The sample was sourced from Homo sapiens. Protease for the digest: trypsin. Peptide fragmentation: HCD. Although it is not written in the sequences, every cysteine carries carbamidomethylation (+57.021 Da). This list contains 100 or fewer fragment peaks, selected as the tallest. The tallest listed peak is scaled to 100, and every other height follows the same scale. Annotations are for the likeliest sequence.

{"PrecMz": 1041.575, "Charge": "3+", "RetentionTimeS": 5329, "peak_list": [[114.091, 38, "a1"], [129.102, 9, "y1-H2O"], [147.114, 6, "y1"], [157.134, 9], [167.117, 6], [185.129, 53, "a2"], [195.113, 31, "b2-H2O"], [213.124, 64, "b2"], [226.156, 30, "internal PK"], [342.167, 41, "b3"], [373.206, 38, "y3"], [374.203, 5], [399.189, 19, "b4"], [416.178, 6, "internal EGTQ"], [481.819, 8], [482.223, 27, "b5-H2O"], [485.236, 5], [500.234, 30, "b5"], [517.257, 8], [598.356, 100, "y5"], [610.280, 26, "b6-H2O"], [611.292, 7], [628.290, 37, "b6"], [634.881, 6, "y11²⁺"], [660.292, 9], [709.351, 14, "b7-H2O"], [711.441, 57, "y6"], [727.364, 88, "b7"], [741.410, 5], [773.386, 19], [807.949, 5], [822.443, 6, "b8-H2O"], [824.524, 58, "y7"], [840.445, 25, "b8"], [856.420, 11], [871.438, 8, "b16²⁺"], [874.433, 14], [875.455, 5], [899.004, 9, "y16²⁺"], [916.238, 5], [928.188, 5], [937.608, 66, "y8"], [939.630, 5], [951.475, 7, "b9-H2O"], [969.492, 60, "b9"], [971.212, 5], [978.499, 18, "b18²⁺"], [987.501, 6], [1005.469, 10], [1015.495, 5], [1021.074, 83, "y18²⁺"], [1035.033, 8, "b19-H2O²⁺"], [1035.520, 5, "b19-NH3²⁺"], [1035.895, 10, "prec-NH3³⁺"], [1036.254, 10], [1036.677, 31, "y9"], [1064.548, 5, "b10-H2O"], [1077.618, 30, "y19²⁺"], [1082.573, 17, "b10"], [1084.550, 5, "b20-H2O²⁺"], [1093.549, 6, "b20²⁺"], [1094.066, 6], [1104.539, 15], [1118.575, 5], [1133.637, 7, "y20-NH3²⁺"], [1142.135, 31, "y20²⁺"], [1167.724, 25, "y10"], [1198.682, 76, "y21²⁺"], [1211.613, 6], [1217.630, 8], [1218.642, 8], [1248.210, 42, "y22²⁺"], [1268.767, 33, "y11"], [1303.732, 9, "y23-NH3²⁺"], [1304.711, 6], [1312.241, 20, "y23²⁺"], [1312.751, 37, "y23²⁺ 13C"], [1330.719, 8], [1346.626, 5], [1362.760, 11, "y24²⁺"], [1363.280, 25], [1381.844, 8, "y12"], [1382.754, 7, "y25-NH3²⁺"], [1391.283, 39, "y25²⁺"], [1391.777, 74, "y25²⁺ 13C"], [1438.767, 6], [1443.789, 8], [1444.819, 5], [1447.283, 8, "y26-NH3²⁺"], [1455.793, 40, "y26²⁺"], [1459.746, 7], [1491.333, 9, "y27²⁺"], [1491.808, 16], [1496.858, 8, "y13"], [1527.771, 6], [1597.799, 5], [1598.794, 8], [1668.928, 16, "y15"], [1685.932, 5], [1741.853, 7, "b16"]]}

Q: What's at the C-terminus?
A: That is lysine (K).

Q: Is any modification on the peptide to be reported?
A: Reportable modification: yes; acetylation on the N-terminus.

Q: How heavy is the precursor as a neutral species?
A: Neutral mass: 3121.703 Da; formula: (m/z − 1.00728) × 3.

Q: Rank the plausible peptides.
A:
1. [+42.0106]-VAEGTQVLELPFKGDDITMVLILPKPEK | 0.99

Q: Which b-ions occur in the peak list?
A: b2, b3, b4, b5, b6, b7, b8, b9, b10, b16, b18 and b20.

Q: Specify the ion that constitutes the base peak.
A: m/z 598.356 represents y5, namely the last 5 residues (PKPEK), charge 1+.

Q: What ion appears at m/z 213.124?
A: You are looking at b2 at m/z 213.124, which corresponds to the first 2 residues (VA), charge 1+.

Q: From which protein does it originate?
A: Antithrombin-III (SERPINC1, P01008), residues 295 to 322.